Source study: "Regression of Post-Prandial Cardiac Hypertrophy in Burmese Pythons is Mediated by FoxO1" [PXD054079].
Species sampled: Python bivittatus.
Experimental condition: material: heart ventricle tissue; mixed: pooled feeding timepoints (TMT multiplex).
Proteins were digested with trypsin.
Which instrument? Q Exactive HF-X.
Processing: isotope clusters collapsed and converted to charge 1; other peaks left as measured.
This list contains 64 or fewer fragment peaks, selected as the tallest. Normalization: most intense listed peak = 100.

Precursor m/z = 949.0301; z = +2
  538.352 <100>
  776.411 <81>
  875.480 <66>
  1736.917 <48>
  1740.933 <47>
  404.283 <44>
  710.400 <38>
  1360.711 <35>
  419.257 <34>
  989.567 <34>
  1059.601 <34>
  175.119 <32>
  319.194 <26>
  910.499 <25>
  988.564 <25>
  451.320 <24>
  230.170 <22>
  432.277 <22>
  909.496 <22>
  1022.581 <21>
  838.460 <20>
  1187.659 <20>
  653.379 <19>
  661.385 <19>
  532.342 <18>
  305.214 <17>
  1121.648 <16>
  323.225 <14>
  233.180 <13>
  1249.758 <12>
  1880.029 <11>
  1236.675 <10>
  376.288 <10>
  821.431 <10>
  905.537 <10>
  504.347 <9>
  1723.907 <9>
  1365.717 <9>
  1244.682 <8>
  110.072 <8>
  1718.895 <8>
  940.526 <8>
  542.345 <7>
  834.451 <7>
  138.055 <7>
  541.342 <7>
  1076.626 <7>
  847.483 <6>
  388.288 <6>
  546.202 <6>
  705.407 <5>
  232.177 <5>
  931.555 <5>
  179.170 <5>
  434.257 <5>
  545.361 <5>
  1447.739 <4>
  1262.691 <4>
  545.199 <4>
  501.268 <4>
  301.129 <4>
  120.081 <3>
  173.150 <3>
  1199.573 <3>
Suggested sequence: [TMTpro]-NIEDVIAQGN[Deamidated]SK[TMTpro], probability 0.99
Mods: a TMTpro tag on the N-terminus, deamidation on N10 and a TMTpro tag on K12; Chemical formula: C69[13C]14H139N17[15N]4O28; Monoisotopic mass: 1896.0450 Da; Precursor error: +0.4 ppm; Intensity explained: 53%; Bonds covered: 11 of 11; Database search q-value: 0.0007; From protein: Large ribosomal subunit protein P2 (RPLP2, A0A9F2WGF6); Residues: 50-61; Protein's organism: Python bivittatus; Observed mass: 1896.046 Da; Order not shown by the fragments: none
Fragment ions:
538.352  y2
776.411  b4
875.480  b5
710.400  y4
419.257  b1
1059.601  b7
988.564  b6
451.320  y1
909.496  y6
1022.581  y7
838.460  y5
1187.659  b8
653.379  y3
661.385  b3
532.342  b2
305.214  cleaved tag
1121.648  y8
1236.675  y9
821.431  y5-NH3
504.347  a2
1365.717  y10
1244.682  b9
847.483  a5